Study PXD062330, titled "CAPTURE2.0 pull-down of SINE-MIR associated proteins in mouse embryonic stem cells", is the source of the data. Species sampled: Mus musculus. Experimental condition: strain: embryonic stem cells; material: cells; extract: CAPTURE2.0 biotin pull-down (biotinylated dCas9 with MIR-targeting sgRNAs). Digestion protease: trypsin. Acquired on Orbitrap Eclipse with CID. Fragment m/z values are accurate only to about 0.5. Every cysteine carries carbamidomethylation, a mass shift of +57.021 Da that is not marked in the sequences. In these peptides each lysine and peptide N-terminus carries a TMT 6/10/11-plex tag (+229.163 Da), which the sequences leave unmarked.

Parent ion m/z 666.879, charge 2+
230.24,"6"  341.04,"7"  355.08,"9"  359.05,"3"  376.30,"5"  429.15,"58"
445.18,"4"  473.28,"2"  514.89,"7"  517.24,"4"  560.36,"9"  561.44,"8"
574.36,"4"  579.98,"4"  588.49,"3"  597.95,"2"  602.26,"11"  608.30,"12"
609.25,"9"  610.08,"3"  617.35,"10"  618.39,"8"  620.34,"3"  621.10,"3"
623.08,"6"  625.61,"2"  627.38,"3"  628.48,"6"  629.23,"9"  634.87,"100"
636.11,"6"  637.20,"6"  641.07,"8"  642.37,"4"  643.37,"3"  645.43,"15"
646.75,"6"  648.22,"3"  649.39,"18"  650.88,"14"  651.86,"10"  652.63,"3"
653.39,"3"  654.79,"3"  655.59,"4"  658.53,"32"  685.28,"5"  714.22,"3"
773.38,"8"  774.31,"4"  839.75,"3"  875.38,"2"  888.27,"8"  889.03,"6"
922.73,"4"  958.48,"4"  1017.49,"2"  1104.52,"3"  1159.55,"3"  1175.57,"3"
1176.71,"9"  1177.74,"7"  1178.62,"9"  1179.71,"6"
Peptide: SAEQQPSK - 0.90
PTMs: only the fixed ones | Molecular formula: C51[13C]8H99N13[15N]2O19 | Monoisotopic mass: 1331.7451 Da | Share of listed intensity explained: 11% | Bond coverage: 5 of 7 | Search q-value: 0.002 | Order taken from the database: S1-A2, P6-S7
Peaks accounted for:
645.43	b4
617.35	a4
560.36	y3
773.38	b5
376.30	y1
774.31	b5 13C
517.24	b3
627.38	b4-H2O
473.28	y6 2+